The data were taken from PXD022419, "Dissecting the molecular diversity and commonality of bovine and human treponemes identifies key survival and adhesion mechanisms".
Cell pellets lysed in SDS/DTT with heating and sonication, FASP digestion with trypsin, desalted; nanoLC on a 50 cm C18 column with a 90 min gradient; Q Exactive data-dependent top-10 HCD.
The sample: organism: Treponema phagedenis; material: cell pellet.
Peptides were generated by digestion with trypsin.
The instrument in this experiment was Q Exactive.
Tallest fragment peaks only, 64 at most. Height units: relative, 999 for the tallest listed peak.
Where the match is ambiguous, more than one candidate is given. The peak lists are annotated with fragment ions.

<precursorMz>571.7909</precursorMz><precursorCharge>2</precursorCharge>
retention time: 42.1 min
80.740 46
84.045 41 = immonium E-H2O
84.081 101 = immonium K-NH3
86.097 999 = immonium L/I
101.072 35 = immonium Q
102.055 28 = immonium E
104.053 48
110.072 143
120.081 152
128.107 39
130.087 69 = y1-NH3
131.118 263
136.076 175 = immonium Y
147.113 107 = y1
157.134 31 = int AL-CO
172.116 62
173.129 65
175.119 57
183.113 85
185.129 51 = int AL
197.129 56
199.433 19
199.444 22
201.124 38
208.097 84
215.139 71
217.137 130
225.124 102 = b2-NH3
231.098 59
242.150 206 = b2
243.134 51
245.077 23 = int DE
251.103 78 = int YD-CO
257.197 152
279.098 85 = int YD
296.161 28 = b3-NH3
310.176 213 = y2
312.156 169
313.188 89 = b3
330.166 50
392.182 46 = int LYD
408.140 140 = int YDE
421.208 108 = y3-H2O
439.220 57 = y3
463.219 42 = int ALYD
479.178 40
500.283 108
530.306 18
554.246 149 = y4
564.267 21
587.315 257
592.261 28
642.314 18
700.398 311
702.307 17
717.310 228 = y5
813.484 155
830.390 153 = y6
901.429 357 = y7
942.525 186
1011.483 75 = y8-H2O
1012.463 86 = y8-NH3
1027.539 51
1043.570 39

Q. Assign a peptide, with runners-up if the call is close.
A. LQALYDEYK
P(correct): 99%
Likely co-fragmented peptide: VTEILSPVER [z=2] - y1 175.119, b2 201.124, b3 330.166, y4 500.283, y5 587.315, y6 700.398, y7 813.484, y8 942.525, y9 1043.570